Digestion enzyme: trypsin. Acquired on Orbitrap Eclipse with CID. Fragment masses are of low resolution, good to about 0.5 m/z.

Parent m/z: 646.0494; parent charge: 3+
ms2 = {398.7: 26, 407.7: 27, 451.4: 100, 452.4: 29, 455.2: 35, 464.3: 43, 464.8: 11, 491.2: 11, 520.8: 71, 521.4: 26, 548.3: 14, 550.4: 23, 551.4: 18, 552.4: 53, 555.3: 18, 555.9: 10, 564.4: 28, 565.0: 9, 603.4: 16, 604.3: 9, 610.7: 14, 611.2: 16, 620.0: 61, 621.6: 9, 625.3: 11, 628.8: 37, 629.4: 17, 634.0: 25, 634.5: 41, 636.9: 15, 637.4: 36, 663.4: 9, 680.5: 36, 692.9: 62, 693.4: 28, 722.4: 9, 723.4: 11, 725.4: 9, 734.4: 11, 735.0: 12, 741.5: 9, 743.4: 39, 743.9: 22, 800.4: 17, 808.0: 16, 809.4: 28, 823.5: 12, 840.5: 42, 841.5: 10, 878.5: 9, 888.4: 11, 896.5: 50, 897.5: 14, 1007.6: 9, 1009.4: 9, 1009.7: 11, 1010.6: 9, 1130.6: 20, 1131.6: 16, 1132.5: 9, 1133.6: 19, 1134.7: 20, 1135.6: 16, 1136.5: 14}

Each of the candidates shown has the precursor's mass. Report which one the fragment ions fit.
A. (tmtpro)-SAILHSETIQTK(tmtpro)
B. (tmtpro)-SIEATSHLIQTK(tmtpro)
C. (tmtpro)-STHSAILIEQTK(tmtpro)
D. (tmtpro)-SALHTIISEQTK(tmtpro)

Which one? D, (tmtpro)-SALHTIISEQTK(tmtpro).

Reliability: confident
Peak identities: y1 = 451.4, b7^2+ = 520.8, b10^2+ = 692.9, b9-H2O^2+ = 620.0, y2 = 552.4, y5 = 896.5, b6^2+ = 464.3, b11^2+ = 743.4, b9^2+ = 628.8, y3 = 680.5, y1 isotope = 452.4, b8^2+ = 564.4, y4 = 809.4, b5^2+ = 407.7, y5 isotope = 897.5, y5-H2O = 878.5